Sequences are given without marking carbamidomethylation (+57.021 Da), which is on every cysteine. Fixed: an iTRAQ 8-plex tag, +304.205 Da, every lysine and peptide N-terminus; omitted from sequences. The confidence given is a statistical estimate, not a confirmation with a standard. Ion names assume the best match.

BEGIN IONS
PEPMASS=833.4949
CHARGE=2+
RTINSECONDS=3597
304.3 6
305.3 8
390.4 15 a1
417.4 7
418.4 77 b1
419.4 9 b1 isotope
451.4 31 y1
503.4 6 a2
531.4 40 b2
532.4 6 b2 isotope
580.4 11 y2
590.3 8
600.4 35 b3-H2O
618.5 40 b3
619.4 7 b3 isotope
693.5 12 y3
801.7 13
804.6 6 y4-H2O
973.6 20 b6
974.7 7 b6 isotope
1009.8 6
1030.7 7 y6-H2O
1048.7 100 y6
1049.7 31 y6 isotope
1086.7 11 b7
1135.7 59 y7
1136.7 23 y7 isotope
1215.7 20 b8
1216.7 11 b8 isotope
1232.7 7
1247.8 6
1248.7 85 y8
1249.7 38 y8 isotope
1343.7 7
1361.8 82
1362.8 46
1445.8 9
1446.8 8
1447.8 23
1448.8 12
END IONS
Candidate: ILSPEEIEK
P(correct): 0.99
Also possible: n/a
Modified residues: only the fixed ones
Chemical formula: C61[13C]14H128N16[15N]2O23
Calculated monoisotopic mass: 1664.9810 Da
Explained intensity: 74%
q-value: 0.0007
Protein: Proteasome subunit alpha type-7 (Psma7, P48004)
Protein positions: 225-233
Residues the ladder does not order: P4-E6

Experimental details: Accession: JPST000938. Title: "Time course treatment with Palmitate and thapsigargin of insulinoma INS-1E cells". The sample was obtained from Rattus rattus. Sample conditions: material: INS-1E insulinoma cells; strain: INS-1E. Proteins were cut into peptides with trypsin. These are CID spectra acquired on LTQ Orbitrap Velos. Fragment m/z values are accurate only to about 0.5.